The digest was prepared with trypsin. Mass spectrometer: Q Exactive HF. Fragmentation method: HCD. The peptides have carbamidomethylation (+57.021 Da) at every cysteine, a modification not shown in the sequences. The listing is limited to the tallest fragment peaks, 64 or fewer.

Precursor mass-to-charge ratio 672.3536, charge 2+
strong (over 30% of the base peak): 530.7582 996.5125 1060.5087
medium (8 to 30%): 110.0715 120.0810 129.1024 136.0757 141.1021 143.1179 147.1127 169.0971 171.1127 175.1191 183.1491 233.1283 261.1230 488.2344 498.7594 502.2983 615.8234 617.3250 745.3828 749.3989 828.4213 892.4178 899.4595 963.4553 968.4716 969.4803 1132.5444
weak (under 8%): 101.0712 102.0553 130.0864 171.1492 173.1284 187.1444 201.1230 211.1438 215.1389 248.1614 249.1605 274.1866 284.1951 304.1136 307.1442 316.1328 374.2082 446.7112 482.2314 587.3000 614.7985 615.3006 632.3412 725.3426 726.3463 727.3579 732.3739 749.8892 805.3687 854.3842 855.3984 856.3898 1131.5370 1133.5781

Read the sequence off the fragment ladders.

The neutral mass is 1342.693 Da for the 2+ precursor at m/z 672.3536.

Here is the y series, read from the C-terminus and starting from water plus a proton (19.018):
y1 175.1191: +156.1013 = R
y2 274.1866: +99.0675 = V
y4 502.2983: +228.1117 = a gap (could be D + L/I, or E + V, or M + P, in either order)
y5 617.3250: +115.0267 = D
y6 745.3828: +128.0578 = Q
y7 892.4178: +147.0350 = M(+15.99)
y8 963.4553: +71.0375 = A
y9 1060.5087: +97.0534 = P
The whole peptide (MH+) lies 283.19 above the last y ion, matching a gap, left open

In the b series, reading runs from the N-terminus and begins at a proton (1.007):
b2 171.1127: +170.1054 = a gap (could be A + V, or G + L/I, in either order)
b3 284.1951: +113.0824 = L/I

These singly charged ions give only part of the sequence: {170.1054}LPAM[+15.9949]QD{228.1117}VR. Mass does not tell L from I, so L stands for either.

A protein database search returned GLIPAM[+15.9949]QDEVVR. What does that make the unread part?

- GL: calculated 170.106, observed 170.1054
- EV: calculated 228.111, observed 228.1117
Its calculated mass is 1342.691 Da, and the precursor gives 1342.693.

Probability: 0.99
Identified fragments: [(101.0712, "imm(Q)"), (102.0553, "imm(E)"), (143.1179, "a2"), (171.1127, "b2"), (175.1191, "y1"), (274.1866, "y2"), (284.1951, "b3"), (316.1328, "internal-PAM[+15.9949]"), (446.7112, "y7++"), (482.2314, "y8++"), (498.7594, "y9-CH4SO++"), (502.2983, "y4"), (530.7582, "y9++"), (587.3000, "y10++"), (617.3250, "y5"), (745.3828, "y6"), (828.4213, "y7-CH4SO"), (892.4178, "y7"), (899.4595, "y8-CH4SO"), (963.4553, "y8"), (996.5125, "y9-CH4SO"), (1060.5087, "y9")]